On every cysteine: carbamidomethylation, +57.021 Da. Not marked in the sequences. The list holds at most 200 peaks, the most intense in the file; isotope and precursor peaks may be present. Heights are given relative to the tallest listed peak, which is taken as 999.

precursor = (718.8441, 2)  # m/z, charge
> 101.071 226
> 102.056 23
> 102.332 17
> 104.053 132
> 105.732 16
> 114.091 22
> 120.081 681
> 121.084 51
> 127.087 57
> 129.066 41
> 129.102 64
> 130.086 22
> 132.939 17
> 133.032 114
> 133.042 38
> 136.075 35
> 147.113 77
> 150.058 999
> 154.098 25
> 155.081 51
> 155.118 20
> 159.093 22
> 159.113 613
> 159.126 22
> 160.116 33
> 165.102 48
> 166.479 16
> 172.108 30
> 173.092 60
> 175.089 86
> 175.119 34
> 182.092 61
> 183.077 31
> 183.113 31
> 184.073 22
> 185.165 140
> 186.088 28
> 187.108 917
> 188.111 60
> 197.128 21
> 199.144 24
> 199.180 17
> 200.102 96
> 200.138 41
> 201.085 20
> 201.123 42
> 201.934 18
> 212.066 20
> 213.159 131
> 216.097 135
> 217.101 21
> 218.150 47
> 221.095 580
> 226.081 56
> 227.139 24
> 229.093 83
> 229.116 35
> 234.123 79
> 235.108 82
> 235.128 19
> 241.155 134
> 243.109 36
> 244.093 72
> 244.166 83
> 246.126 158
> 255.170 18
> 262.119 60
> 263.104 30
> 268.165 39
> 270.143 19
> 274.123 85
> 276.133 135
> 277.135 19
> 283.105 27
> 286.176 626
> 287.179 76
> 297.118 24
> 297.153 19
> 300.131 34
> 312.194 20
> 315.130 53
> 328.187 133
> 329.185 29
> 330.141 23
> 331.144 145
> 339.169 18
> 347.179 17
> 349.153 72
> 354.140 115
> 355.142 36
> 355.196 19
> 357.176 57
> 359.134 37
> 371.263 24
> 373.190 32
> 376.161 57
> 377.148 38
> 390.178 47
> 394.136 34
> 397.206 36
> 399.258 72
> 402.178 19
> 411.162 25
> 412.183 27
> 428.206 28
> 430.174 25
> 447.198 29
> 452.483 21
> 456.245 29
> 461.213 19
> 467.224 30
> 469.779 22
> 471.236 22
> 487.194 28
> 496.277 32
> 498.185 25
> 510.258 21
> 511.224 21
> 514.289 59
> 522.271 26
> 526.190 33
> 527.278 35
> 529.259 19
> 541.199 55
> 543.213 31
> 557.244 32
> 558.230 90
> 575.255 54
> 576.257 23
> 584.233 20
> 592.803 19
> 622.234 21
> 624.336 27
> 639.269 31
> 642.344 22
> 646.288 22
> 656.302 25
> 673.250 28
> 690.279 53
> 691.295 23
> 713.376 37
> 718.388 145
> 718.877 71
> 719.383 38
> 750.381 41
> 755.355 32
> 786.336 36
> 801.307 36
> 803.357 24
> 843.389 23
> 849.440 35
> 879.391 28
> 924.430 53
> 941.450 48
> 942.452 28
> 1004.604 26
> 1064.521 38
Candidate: SVVLDQANNFQAM (99%)
Theoretical neutral mass: 1435.6766 Da | Error: -2.0 ppm | Intensity explained: 63% | Bonds covered: 9 of 12 | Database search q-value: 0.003 | Observed mass: 1435.674 Da | Cleavage: one end was not made by the enzyme
Ions assigned:
mz,ion
150.058,y(1)
187.108,b(2)
120.081,Imm-F
286.176,b(3)
159.113,a(2)
221.095,y(2)
101.071,Imm-Q
331.144,y(3)-H2O
185.165,VL-CO internal
276.133,FQ internal
216.097,DQ-CO internal
328.187,VLD internal
104.053,Imm-M
213.159,VL internal
200.102,QA internal
229.093,NN internal
234.123,NF-CO internal
287.179,b(3) 13C
244.093,DQ internal
349.153,y(3)
399.258,b(4)
262.119,NF internal
188.111,b(2) 13C
514.289,b(5)
357.176,LDQ internal
376.161,NNF internal
315.130,DQA internal
121.084,Imm-F 13C
390.178,NFQ internal
201.123,LD-CO internal
268.165,b(3)-H2O
713.376,b(7)
229.116,LD internal
300.131,ANN internal
160.116,a(2) 13C
496.277,b(5)-H2O
172.108,QA-CO internal
456.245,VLDQ internal
447.198,ANNF internal
186.088,AN internal
624.336,b(6)-H2O
199.144,VV internal
371.263,a(4)
642.344,b(6)
217.101,DQ-CO internal 13C
461.213,NFQA internal
277.135,FQ internal 13C
235.128,NF-CO internal 13C

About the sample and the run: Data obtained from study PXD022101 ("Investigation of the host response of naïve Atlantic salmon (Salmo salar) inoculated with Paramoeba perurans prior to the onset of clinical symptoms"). The sample was sourced from Salmo salar. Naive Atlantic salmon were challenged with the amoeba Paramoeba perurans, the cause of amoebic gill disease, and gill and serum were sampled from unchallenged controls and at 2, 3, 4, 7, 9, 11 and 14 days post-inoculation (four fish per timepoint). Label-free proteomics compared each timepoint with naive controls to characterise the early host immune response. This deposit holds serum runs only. Digest: trypsin. Fragmentation by HCD; spectra measured on Q Exactive.